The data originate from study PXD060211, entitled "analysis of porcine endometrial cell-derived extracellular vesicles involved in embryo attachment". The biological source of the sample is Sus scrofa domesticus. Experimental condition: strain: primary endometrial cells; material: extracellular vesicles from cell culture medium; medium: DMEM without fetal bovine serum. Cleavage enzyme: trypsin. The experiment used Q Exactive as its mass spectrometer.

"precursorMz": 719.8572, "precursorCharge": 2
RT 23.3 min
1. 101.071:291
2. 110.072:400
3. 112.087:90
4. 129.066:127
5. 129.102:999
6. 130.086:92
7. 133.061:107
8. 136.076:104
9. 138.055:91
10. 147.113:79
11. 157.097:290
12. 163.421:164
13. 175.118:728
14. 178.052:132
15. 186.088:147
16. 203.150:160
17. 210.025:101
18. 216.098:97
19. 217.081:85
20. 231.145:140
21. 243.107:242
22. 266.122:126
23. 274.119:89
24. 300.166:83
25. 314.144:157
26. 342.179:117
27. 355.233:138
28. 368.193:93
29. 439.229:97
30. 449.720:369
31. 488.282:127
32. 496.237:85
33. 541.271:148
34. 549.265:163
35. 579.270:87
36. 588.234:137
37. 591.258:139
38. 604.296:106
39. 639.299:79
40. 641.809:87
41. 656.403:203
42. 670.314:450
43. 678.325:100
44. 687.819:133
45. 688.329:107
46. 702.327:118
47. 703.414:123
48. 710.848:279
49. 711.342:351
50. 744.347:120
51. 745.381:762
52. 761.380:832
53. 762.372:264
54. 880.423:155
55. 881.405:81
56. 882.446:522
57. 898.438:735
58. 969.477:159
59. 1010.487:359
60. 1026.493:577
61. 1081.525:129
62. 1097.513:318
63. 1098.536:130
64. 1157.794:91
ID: VGGQAGAH[Oxidation]GAEALER
ID confidence: toss-up, 60%
Precursor neutral mass: 1437.700 Da
Labelled peaks: imm(Q) (101.071), imm(H) (110.072), imm(R-NH3) (112.087), int AG (129.066), a2 (129.102), b2 (157.097), y1 (175.118), int GQ (186.088), int GGQ (243.107), int GGQA (314.144), b4 (342.179), y8++ (449.720), y4 (488.282), b7 (541.271), y11++ (549.265), y12-H2O++ (604.296), y13++ (641.809), y14++ (670.314), prec-H2O++ (710.848), prec-NH3++ (711.342), y7 (745.381), y8-H2O (880.423), y8-NH3 (881.405), y8 (898.438), y9 (969.477), y10 (1026.493), y11 (1097.513)